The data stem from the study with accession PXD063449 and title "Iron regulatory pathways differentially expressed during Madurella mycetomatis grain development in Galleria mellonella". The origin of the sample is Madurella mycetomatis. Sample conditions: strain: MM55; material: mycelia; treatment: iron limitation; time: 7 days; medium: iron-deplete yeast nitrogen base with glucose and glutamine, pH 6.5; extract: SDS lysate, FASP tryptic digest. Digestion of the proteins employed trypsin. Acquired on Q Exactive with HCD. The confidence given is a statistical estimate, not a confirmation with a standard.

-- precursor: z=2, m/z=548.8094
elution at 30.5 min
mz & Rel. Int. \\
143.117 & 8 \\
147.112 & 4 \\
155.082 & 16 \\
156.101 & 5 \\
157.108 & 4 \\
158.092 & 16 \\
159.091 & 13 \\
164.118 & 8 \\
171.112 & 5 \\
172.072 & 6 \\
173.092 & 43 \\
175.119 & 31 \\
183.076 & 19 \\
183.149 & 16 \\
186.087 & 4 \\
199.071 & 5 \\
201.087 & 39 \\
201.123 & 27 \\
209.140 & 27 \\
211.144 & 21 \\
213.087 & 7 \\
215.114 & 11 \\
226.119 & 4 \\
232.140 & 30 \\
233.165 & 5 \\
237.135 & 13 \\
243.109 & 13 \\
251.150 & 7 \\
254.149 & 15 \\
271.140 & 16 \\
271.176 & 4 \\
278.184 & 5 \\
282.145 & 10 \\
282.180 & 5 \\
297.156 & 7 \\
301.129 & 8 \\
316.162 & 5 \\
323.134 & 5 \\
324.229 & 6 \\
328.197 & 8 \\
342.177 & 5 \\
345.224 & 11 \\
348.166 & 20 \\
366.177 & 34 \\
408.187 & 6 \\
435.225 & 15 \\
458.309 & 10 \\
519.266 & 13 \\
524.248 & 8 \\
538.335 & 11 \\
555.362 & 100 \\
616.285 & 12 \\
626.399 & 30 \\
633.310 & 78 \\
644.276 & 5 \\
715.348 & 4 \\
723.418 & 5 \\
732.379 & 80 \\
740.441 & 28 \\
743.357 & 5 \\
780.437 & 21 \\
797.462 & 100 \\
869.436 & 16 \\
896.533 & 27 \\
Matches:
  EAVGNAPLIGR (confidence 99%)
Formula: C47H81N15O15; Calculated mass: 1095.6037 Da; Matched intensity: 59%; Bond coverage: 9 of 10; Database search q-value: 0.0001; Source protein: Mitochondrial fission process protein 1 (MMYC01_204930, A0A175W0K8); Order not shown by the fragments: E1-A2
Peak labels: int. AV-28 143.117, y1-18 157.108, y1-17 158.092, int. AV 171.112, int. GN 172.072, a2 173.092, y1 175.119, b2-18 183.076, int. PL-28 183.149, int. NA 186.087, b2 201.087, int. PL 211.144, y2-17 215.114, y2 232.140, int. GNA 243.109, int. VGN 271.140, y5(2+) 278.184, b3-18 282.145, int. APL 282.180, int. PLI 324.229, y3-17 328.197, int. AVGN 342.177, y3 345.224, y4 458.309, b6-18 524.248, y5-17 538.335, y5 555.362, y6 626.399, y7-17 723.418, y7 740.441, y8-17 780.437, y8 797.462, y9 896.533
Likely co-fragmented peptide: DIHVNWTGR (2+, m/z 549.28): b3 366.177, y4 519.266, y5 633.310, y6 732.379, y7 869.436